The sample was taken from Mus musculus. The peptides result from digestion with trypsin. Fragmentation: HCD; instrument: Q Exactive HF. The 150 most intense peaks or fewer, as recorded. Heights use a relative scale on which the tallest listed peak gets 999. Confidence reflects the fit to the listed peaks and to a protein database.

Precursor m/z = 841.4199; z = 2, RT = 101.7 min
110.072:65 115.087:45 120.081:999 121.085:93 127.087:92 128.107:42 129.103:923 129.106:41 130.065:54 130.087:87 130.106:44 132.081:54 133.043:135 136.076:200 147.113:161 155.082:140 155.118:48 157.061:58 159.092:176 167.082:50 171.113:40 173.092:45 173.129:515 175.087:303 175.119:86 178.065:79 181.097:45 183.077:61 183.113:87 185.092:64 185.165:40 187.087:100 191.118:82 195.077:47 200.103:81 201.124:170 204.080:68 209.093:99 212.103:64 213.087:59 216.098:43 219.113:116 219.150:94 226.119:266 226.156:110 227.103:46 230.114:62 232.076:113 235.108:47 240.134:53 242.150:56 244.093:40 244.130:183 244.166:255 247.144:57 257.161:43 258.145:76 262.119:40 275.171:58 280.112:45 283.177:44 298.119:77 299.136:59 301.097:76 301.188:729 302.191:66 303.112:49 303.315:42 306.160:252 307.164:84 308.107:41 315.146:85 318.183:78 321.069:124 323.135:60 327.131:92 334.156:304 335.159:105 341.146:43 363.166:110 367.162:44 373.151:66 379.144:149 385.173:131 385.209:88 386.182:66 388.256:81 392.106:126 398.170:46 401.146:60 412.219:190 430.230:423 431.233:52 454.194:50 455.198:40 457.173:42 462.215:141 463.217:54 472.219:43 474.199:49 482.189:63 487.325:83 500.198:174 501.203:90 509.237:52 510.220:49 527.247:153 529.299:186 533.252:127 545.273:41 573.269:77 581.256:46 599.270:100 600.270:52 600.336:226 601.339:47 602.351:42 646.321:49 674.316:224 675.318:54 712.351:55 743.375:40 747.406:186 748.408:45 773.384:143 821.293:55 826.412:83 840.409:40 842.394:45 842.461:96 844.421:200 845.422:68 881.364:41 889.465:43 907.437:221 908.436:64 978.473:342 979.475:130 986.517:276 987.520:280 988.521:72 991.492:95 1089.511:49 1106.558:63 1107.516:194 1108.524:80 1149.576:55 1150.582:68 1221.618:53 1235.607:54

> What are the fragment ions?
147.11 -> y1; 275.17 -> y2; 388.26 -> y3; 487.33 -> y4; 602.35 -> y5; 889.47 -> y8; 986.52 -> y9; 1149.58 -> y10; 334.16 -> b2; 462.22 -> b3; 533.25 -> b4; 129.10 -> y1-H2O; 130.09 -> y1-NH3; 257.16 -> y2-H2O; 258.15 -> y2-NH3; 306.16 -> a2; 363.17 -> internal QAY; 385.17 -> internal PSAE; 386.18 -> internal WQA; 500.20 -> internal PSAED; 599.27 -> internal PSAEDV; 120.08 -> immonium F; 136.08 -> immonium Y; 159.09 -> immonium W; 121.09 -> immonium F isotope; 307.16 -> a2 isotope; 335.16 -> b2 isotope; 463.22 -> b3 isotope; 501.20 -> internal PSAED isotope; 600.27 -> internal PSAEDV isotope; 987.52 -> y9 isotope; 988.52 -> y9 2nd isotope; 1150.58 -> y10 isotope

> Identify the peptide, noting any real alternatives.
FWQAYPSAEDVLQK
ID confidence: confident
Other contenders: none in contention

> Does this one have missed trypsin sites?
It has none.

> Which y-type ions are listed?
y1, y2, y3, y4, y5, y8, y9 and y10.

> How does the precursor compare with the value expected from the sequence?
A theoretical m/z of 841.4147 puts the error at +6.2 ppm.